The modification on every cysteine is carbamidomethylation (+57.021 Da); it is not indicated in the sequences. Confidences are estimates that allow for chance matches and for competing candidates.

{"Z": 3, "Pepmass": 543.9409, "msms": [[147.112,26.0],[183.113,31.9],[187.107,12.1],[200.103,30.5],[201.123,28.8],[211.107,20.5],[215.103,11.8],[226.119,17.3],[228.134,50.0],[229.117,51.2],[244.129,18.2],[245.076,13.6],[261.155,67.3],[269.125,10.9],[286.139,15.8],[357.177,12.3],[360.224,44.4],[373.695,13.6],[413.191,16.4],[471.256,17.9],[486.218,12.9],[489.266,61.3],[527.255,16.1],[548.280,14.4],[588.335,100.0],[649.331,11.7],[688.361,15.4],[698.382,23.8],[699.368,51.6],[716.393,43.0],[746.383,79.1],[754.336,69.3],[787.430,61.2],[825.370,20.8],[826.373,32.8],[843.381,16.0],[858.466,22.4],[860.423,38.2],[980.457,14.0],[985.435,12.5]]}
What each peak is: 147.112 y1, 261.155 y2, 360.224 y3, 489.266 y4, 588.335 y5, 716.393 y6, 787.430 y7, 858.466 y8, 229.117 b2, 486.218 b4, 843.381 b9, 244.129 y2-NH3, 471.256 y4-H2O, 698.382 y6-H2O, 699.368 y6-NH3, 211.107 b2-H2O, 754.336 b8-H2O, 825.370 b9-H2O, 201.123 a2, 200.103 internal AQ, 228.134 internal QV, 245.076 internal DE, 357.177 internal QVE
Peptide matches:
1. LDEQGGATAAQVEVNK | very strong
Elemental formula: C67H112N20O27
Calculated mass: 1628.8006 Da
Precursor error: +0.2 ppm
Bonds covered: 10 of 15
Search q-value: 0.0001
Species: Caenorhabditis elegans
Precursor neutral mass: 1628.801 Da

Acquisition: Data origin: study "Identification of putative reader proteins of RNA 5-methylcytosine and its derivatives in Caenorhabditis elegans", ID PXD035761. Source organism: Caenorhabditis elegans. Sample details: material: whole worm lysate, RNA bait pulldown; time: gravid adult; medium: NGM plates with E. coli HB101. Peptides were produced with trypsin as the protease. Mass spectrometer used: Q Exactive. The software merged each recognised isotope cluster into one peak at charge 1.